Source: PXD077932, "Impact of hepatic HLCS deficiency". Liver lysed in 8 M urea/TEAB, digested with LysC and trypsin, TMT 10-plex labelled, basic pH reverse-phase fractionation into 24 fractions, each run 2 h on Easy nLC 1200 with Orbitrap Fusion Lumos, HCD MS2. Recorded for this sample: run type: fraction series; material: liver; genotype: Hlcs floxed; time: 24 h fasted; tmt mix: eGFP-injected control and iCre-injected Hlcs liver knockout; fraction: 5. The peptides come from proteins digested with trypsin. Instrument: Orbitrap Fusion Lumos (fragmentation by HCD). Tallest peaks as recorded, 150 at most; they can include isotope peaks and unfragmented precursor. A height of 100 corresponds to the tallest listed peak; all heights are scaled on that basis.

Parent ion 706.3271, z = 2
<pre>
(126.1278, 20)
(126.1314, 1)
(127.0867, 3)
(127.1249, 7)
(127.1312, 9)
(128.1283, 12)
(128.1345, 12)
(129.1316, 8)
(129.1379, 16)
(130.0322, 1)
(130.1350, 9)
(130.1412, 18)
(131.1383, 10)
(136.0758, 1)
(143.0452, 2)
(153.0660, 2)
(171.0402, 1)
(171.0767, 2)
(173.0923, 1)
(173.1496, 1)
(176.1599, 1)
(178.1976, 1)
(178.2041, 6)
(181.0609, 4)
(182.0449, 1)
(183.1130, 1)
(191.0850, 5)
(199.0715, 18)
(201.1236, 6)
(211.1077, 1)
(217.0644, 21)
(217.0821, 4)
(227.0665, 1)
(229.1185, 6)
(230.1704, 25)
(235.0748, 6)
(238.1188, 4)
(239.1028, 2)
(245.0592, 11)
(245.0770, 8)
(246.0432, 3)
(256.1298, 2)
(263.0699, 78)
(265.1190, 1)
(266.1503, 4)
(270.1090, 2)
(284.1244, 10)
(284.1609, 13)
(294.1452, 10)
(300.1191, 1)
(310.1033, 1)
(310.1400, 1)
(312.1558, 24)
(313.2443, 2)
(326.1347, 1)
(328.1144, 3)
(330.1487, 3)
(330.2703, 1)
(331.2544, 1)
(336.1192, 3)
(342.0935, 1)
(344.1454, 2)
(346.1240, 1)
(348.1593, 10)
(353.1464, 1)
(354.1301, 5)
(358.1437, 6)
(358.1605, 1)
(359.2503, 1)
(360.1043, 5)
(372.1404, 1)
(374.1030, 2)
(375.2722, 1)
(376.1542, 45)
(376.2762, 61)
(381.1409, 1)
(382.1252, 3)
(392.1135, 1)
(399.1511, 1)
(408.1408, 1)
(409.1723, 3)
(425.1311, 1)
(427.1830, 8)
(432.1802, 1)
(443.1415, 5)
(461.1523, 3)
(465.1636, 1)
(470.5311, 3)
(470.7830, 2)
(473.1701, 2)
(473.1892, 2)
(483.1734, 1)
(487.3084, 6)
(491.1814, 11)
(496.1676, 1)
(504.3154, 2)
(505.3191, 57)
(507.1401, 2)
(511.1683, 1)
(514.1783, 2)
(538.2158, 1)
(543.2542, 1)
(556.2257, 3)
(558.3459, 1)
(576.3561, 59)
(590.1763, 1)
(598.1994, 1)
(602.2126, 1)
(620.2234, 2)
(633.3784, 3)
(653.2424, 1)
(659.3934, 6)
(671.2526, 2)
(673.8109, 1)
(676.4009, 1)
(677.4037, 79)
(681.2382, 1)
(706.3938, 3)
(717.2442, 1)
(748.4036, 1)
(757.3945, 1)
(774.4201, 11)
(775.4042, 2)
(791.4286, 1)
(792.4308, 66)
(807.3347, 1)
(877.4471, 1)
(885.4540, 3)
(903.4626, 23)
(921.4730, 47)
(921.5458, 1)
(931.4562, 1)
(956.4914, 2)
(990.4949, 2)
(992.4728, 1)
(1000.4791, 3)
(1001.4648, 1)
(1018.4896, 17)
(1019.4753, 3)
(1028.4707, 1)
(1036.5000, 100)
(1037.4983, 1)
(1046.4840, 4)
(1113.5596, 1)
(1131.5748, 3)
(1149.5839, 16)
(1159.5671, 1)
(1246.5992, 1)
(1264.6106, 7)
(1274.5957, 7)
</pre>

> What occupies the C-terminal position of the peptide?
Lysine, written K.

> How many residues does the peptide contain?
10 residues.

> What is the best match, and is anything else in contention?
1. M[+15.9949]DIDEDTAEK[+229.1629], 0.99

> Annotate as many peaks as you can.
| m/z | ion |
|---|---|
| 126.13 | reporter ion |
| 126.13 | reporter ion |
| 127.12 | reporter ion |
| 127.13 | reporter ion |
| 128.13 | reporter ion |
| 128.13 | reporter ion |
| 129.13 | reporter ion |
| 129.14 | reporter ion |
| 130.14 | reporter ion |
| 130.14 | reporter ion |
| 131.14 | reporter ion |
| 173.09 | internal TA |
| 199.07 | b2-CH4SO |
| 201.12 | internal DI-CO |
| 217.08 | internal DT |
| 227.07 | internal DE-H2O |
| 229.12 | internal DI |
| 230.17 | cleaved tag |
| 235.07 | a2 |
| 245.06 | b2-H2O |
| 245.08 | internal DE |
| 263.07 | b2 |
| 312.16 | b3-CH4SO |
| 328.11 | internal EDT-H2O |
| 342.09 | internal DED-H2O |
| 344.15 | internal DID |
| 346.12 | internal EDT |
| 348.16 | a3 |
| 358.14 | b3-H2O |
| 358.16 | internal IDE |
| 359.25 | y1-NH3 |
| 360.10 | internal DED |
| 376.15 | b3 |
| 376.28 | y1 |
| 427.18 | b4-CH4SO |
| 461.15 | internal DEDT |
| 473.17 | b4-H2O |
| 473.19 | internal DIDE |
| 487.31 | y2-H2O |
| 491.18 | b4 |
| 505.32 | y2 |
| 556.23 | b5-CH4SO |
| 558.35 | y3-H2O |
| 576.36 | y3 |
| 602.21 | b5-H2O |
| 620.22 | b5 |
| 659.39 | y4-H2O |
| 671.25 | b6-CH4SO |
| 677.40 | y4 |
| 717.24 | b6-H2O |
| 774.42 | y5-H2O |
| 775.40 | y5-NH3 |
| 792.43 | y5 |
| 903.46 | y6-H2O |
| 921.47 | y6 |
| 1018.49 | y7-H2O |
| 1019.48 | y7-NH3 |
| 1036.50 | y7 |
| 1037.50 | y7 isotope |
| 1131.57 | y8-H2O |
| 1149.58 | y8 |
| 1246.60 | y9-H2O |
| 1264.61 | y9 |

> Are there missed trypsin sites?
No missed sites.

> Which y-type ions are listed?
y1, y2, y3, y4, y5, y6, y7, y8 and y9.

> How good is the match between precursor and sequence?
The theoretical value, m/z 706.3266, yields a relative error of +0.6 ppm.